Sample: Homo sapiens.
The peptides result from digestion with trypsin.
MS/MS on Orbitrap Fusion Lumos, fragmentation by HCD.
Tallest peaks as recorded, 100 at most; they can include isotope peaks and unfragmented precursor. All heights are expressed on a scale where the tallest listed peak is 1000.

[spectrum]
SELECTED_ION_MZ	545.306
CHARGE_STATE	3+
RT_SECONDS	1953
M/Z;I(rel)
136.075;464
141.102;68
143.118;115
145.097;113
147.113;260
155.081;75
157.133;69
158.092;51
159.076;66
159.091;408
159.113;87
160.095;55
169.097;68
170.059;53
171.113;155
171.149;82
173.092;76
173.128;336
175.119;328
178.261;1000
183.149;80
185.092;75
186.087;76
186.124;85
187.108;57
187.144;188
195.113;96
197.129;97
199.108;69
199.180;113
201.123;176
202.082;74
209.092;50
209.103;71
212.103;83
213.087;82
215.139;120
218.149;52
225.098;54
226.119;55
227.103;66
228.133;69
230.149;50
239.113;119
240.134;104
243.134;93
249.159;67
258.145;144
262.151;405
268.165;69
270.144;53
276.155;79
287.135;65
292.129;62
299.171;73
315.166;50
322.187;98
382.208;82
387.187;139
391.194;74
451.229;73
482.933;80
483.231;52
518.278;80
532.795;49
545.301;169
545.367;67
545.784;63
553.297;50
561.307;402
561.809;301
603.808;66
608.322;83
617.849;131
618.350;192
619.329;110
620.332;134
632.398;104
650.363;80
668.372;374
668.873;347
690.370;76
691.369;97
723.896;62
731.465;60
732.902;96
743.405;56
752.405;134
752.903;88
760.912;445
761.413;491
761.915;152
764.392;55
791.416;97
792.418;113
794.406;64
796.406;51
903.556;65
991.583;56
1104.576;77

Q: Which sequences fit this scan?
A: IGQTIGYQIRLESR
Match confidence: 0.99
Competing matches: none in contention

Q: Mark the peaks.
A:
imm Y: 136.08
a2: 143.12
y1-NH3: 158.09
b2: 171.11
y1: 175.12
y2: 262.15
GQT internal: 287.14
b3: 299.17
b4-H2O: 382.21
y3: 391.19
y8²⁺: 532.80
b6-NH3: 553.30
y9²⁺: 561.31
y9²⁺ M+1: 561.81
y10²⁺: 617.85
y10²⁺ M+1: 618.35
y11²⁺: 668.37
y11²⁺ M+1: 668.87
y13-NH3²⁺: 752.41
y13-NH3²⁺ M+1: 752.90
y13²⁺: 760.91
y13²⁺ M+1: 761.41
y13²⁺ M+2: 761.92
y9-NH3: 1104.58

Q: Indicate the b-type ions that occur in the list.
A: b2 and b3.

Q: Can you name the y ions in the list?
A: y1, y2, y3, y8, y9, y10, y11 and y13.